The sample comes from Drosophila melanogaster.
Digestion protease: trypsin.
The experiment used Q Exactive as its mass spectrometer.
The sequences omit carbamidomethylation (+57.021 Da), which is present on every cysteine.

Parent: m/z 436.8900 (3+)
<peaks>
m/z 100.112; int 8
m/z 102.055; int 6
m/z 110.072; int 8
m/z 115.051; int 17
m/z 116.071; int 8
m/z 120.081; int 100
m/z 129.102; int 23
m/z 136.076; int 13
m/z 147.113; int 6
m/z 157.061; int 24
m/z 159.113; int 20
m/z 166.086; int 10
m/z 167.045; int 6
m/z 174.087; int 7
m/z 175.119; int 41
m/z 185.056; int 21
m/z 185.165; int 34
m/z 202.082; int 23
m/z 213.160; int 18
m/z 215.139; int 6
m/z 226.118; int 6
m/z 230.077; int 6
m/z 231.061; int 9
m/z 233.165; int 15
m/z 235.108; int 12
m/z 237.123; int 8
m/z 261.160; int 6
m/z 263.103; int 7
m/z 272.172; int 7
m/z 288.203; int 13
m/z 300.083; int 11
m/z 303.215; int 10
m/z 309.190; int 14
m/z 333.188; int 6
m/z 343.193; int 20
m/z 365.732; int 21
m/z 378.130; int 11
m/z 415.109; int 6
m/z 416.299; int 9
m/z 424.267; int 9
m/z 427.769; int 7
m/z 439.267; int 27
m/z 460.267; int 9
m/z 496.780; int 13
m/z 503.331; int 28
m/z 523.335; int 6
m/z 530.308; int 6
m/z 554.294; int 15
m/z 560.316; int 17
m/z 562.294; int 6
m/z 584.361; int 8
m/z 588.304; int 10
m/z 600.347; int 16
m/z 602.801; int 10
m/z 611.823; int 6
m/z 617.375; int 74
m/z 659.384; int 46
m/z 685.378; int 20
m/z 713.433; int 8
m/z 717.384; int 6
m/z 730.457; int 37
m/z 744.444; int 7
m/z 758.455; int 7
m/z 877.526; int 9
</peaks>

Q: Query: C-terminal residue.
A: Arginine, written R.

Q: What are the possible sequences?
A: SNDDFLNSLKR
Reliability: high, 99%

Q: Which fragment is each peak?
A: {"175.119": "y1", "303.215": "y2", "416.299": "y3", "503.331": "y4", "617.375": "y5", "309.190": "y5 2+", "730.457": "y6", "365.732": "y6 2+", "877.526": "y7", "439.267": "y7 2+", "496.780": "y8 2+", "554.294": "y9 2+", "202.082": "b2", "600.347": "y5-NH3", "713.433": "y6-NH3", "602.801": "y10-NH3 2+", "185.056": "b2-NH3", "300.083": "b3-NH3", "415.109": "b4-NH3", "174.087": "a2", "230.077": "ND internal", "231.061": "DD internal", "233.165": "FL-CO internal", "235.108": "DF-CO internal", "261.160": "FL internal", "263.103": "DF internal", "378.130": "DDF internal", "120.081": "Imm-F"}

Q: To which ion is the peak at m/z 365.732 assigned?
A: Peak at m/z 365.732, assigned y6 2+: the last 6 residues (LNSLKR), charge 2+.

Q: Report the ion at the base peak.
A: m/z 120.081 is assigned as Imm-F, that is, the immonium ion of phenylalanine.